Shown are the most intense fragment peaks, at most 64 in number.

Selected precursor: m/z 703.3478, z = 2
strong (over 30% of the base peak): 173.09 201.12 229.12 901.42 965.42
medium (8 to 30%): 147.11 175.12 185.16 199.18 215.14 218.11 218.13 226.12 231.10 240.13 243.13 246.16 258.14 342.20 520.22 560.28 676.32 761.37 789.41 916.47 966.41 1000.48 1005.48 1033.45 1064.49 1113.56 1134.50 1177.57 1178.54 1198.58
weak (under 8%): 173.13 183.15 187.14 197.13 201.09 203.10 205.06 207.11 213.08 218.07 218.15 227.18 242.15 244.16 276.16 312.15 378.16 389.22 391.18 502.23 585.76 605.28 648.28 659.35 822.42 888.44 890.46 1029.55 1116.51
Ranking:
1. VEIVGM(ox)LQEDEK: 99%
Modified residues: oxidation on M6 | Calculated monoisotopic mass: 1404.6806 Da | Mass error: +0.3 ppm | Share of listed intensity explained: 39% | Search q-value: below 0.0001 | Precursor neutral mass: 1404.681 Da
Fragment ions:
- 147.11: y(1)
- 276.16: y(2)
- 391.18: y(3)
- 520.22: y(4)
- 648.28: y(5)
- 761.37: y(6)
- 965.42: y(8)
- 1064.49: y(9)
- 1177.57: y(10)
- 229.12: b(2)
- 342.20: b(3)
- 258.14: y(2)-H2O
- 901.42: y(8)-CH4SO
- 201.12: a(2)

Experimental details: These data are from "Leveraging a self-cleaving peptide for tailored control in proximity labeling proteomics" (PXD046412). The material is from Homo sapiens. The sample: material: cells; extract: streptavidin pull-down of biotinylated proteins. The enzyme used for digestion was trypsin. Acquisition was done on Q Exactive HF. Fragments with a clear isotope pattern were recalculated as singly charged ions.